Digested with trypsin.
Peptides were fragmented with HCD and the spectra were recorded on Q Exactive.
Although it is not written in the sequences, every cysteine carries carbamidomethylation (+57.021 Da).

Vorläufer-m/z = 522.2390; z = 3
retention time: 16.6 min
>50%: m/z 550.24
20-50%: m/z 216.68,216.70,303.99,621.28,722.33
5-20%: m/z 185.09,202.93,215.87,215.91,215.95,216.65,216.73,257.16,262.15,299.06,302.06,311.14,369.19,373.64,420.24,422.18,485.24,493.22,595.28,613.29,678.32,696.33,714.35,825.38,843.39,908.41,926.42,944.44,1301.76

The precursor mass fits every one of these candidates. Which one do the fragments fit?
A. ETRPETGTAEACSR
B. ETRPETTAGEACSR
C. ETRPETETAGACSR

The answer is ETRPETETAGACSR, option C.

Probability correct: 0.99
Peak annotations:
| m/z | ion |
|---|---|
| 550.24 | y5 |
| 621.28 | y6 |
| 722.33 | y7 |
| 843.39 | b7 |
| 422.18 | y3 |
| 825.38 | b7-18 |
| 696.33 | b6-18 |
| 595.28 | b5-18 |
| 493.22 | y4 |
| 926.42 | b8-18 |
| 369.19 | b3-18 |
| 714.35 | b6 |
| 311.14 | y6^2 |
| 613.29 | b5 |
| 262.15 | y2 |
| 944.44 | b8 |